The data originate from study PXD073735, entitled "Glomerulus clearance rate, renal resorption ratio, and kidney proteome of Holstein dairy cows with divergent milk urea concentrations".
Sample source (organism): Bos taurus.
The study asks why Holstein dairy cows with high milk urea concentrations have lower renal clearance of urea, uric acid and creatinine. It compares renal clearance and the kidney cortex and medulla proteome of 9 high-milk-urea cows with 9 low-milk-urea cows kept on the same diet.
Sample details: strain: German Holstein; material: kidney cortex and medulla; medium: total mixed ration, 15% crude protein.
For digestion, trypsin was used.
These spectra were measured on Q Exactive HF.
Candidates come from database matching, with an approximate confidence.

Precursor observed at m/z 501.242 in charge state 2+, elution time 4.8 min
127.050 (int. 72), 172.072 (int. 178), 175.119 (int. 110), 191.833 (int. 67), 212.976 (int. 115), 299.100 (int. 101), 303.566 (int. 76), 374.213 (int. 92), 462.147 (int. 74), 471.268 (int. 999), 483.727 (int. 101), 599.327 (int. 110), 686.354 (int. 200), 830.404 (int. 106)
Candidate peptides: {"GNGSSQPGAAR": "99%"}
Elemental formula: C38H64N16O16 | Monoisotopic mass: 1000.4686 Da | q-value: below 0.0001 | Organism: Bos taurus | Residues the ladder does not order: G1-N2, G3-S4, G8-A10
Interpreted peaks: 175.119 y1 | 374.213 y4 | 471.268 y5 | 599.327 y6 | 686.354 y7 | 830.404 y9 | 172.072 b2 | 299.100 b4-NH3